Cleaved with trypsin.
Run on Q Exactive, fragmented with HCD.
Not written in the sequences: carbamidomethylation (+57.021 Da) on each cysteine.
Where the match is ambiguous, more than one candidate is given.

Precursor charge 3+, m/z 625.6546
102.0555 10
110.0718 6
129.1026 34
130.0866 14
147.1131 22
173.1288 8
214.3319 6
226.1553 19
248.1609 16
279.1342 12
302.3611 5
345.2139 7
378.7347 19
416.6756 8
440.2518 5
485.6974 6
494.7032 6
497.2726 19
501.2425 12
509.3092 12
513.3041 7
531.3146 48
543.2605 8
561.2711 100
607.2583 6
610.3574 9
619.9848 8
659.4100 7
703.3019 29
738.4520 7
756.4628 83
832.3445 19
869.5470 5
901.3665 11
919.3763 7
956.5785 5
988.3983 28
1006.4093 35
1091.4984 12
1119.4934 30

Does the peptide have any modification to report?
No, none.

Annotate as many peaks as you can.
147.1131 [y1], 248.1609 [y2], 531.3146 [y5], 659.4100 [y6], 756.4628 [y7], 378.7347 [y7++], 869.5470 [y8], 956.5785 [y9], 501.2425 [b4], 703.3019 [b6], 832.3445 [b7], 416.6756 [b7++], 919.3763 [b8], 1006.4093 [b9], 1119.4934 [b10], 129.1026 [y1-H2O], 130.0866 [y1-NH3], 513.3041 [y5-H2O], 738.4520 [y7-H2O], 901.3665 [b8-H2O], 988.3983 [b9-H2O], 494.7032 [b9-H2O++], 1091.4984 [a10], 619.9848 [p-NH3+++], 226.1553 [internal-PK], 509.3092 [internal-PKPSV], 610.3574 [internal-PKPSVT], 102.0555 [imm E]

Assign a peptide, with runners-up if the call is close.
RQTDSDESSLPKPSVTK
Conf.: 99%
Other possibilities: nothing close

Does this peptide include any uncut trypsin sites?
The missed-cleavage count is 1, with no cut after R1.